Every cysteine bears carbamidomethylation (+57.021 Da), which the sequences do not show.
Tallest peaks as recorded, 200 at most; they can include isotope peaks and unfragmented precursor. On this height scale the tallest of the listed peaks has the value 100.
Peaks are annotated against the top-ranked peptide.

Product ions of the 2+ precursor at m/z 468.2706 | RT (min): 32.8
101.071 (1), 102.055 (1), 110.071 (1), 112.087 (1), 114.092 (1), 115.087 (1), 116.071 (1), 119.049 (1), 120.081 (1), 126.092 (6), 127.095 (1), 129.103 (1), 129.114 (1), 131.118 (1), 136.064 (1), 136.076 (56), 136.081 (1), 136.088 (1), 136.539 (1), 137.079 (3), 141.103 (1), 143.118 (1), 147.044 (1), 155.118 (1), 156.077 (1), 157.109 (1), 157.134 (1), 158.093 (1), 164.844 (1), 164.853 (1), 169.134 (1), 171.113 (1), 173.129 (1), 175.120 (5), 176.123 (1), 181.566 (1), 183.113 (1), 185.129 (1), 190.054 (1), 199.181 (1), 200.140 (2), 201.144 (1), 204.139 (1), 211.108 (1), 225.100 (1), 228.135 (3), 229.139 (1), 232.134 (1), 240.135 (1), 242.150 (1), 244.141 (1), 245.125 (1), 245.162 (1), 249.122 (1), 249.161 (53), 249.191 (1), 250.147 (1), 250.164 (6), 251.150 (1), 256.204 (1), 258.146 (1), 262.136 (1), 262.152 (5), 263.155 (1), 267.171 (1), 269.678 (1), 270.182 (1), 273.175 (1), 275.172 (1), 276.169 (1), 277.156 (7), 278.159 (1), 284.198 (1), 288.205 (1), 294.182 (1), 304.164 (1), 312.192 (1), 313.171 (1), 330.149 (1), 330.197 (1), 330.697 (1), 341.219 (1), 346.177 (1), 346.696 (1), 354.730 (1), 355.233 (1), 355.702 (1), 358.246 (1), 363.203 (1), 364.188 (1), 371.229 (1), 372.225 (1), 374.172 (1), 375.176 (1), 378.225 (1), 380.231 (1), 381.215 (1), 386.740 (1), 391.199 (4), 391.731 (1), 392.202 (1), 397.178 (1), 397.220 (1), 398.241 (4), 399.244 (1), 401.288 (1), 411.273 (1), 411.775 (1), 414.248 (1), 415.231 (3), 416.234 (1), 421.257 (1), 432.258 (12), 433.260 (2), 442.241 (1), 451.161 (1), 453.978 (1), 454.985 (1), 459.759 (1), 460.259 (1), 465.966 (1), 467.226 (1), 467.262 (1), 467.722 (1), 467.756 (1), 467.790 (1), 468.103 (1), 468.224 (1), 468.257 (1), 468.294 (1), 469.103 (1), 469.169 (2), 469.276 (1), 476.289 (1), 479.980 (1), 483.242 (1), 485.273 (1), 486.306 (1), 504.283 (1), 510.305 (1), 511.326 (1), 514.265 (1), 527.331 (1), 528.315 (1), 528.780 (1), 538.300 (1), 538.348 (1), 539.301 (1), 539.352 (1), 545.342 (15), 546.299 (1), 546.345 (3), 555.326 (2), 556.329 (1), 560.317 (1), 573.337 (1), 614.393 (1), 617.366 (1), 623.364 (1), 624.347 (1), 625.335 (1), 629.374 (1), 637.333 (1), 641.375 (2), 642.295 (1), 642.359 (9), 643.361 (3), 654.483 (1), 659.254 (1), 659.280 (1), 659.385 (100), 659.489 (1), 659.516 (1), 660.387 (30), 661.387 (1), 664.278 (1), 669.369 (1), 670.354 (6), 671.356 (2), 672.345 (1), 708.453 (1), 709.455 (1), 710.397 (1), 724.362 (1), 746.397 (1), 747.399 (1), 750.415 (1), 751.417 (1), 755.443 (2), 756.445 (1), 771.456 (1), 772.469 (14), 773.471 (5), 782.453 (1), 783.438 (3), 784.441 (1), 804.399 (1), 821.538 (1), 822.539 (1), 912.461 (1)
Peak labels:
112.09,R-NH3 immonium
126.09,K(ac)-NH3 immonium
127.10,K(ac)-NH3 immonium isotope
129.11,R immonium
136.08,Y immonium
143.12,K(ac) immonium
157.11,y1-H2O
158.09,y1-NH3
175.12,y1
176.12,y1 isotope
200.14,IN-CO internal
201.14,IN-CO internal isotope
228.14,IN internal
229.14,IN internal isotope
240.14,K(ac)S-H2O internal
244.14,y2-H2O
245.13,y2-NH3
249.16,a2
250.16,a2 isotope
256.20,LK(ac)-CO internal
258.15,K(ac)S internal
262.15,y2
263.16,y2 isotope
273.18,y4++
277.16,b2
278.16,b2 isotope
284.20,LK(ac) internal
330.20,y5++
330.70,y5++ isotope
341.22,INL internal
363.20,a3
371.23,LK(ac)S internal
374.17,b3-NH3
375.18,b3-NH3 isotope
378.23,y6-NH3++
381.22,b6++
386.74,y6++
391.20,b3
392.20,b3 isotope
398.24,NLK(ac) internal
399.24,NLK(ac) internal isotope
414.25,y3-H2O
415.23,y3-NH3
416.23,y3-NH3 isotope
432.26,y3
433.26,y3 isotope
459.76,parent-NH3++
460.26,parent-NH3++ isotope
476.29,a4
485.27,NLK(ac)S internal
504.28,b4
511.33,INLK(ac) internal
527.33,y4-H2O
528.32,y4-NH3
545.34,y4
546.35,y4 isotope
641.38,y5-H2O
642.36,y5-NH3
643.36,y5-NH3 isotope
659.39,y5
660.39,y5 isotope
661.39,y5 2nd isotope
755.44,y6-NH3
756.45,y6-NH3 isotope
772.47,y6
773.47,y6 isotope
Likeliest peptide: YINLK(ac)SR
Chance of being right: 99%
Other possibilities: none
PTMs: acetylation on K5
Elemental formula: C42H70N12O12
Share of listed intensity explained: 85%
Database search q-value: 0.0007
Protein match: Argininosuccinate synthase (ARG1, P22768)
Residues: 276-282
Taxon: Saccharomyces cerevisiae
Measured neutral mass: 934.527 Da

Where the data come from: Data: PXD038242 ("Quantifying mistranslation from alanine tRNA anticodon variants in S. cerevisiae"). The sample was taken from Saccharomyces cerevisiae. Sample details: material: cells; medium: medium lacking leucine and uracil. The protease here was trypsin. Instrument: Orbitrap Eclipse, HCD.